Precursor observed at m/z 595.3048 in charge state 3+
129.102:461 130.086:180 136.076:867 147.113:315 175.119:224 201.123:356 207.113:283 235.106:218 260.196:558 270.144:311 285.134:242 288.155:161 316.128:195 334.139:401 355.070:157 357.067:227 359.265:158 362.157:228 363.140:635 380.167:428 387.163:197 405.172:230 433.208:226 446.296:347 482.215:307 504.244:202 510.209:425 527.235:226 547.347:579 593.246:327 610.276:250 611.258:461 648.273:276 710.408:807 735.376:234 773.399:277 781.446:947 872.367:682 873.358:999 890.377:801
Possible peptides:
  QNHFTFDIAYTSVLK: 0.99
Elemental formula: C83H122N20O24
Theoretical neutral mass: 1782.8941 Da
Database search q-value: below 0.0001
Measured neutral mass: 1782.893 Da
Residues the ladder does not order: Q1-H3, T5-D7
Fragment ions: 129.10 (y1-18); 130.09 (y1-17); 136.08 (imm Y); 147.11 (y1); 207.11 (internal-AY-28); 235.11 (internal-AY); 260.20 (y2); 270.14 (internal-TSV-18); 285.13 (internal-HF); 288.16 (internal-TSV); 359.27 (y3); 362.16 (b3-18); 363.14 (b3-17); 380.17 (b3); 446.30 (y4); 510.21 (b4-17); 527.24 (b4); 547.35 (y5); 610.28 (b5-18); 611.26 (b5-17); 710.41 (y6); 781.45 (y7); 872.37 (b7-18); 873.36 (b7-17); 890.38 (b7)

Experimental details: Sample origin: Schistosoma mansoni. Peptides were generated by digestion with trypsin.